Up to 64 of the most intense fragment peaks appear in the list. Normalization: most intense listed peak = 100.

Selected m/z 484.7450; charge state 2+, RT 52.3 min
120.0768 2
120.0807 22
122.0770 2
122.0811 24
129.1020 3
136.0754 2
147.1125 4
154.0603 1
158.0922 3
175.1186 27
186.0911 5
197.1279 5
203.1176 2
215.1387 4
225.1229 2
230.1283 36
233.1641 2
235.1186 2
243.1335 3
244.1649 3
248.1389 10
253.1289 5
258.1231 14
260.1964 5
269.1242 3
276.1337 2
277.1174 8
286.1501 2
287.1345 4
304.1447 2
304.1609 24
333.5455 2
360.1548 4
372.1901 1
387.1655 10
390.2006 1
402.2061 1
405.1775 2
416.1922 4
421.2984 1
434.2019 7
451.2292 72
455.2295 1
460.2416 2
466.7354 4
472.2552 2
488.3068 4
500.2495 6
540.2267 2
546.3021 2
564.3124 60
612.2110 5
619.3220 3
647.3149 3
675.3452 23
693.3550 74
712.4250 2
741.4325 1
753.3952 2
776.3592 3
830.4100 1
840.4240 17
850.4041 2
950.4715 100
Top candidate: QFELFER
ID confidence: secure
Mods: none
Theoretical neutral mass: 967.4763 Da
Backbone bonds with an ion: 6 of 6
Observed mass: 967.475 Da
Peak assignments:
imm. F	120.0807
y1-NH3	158.0922
y1	175.1186
internal EL-CO	215.1387
internal EL-H2O	225.1229
internal EL	243.1335
a2	248.1389
b2-H2O	258.1231
b2	276.1337
internal FE	277.1174
y2-H2O	286.1501
y2-NH3	287.1345
y2	304.1609
internal FEL-H2O	372.1901
b3-H2O	387.1655
internal FEL	390.2006
b3	405.1775
y3-NH3	434.2019
y3	451.2292
b4-H2O	500.2495
y4-H2O	546.3021
y4	564.3124
b5-H2O	647.3149
y5-H2O	675.3452
y5	693.3550
b6-H2O	776.3592
y6	840.4240

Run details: Sample source (organism): Staphylococcus aureus. Recorded for this sample: extract: insoluble protein fraction, trypsin digest. Protease: trypsin. The instrument was Q Exactive.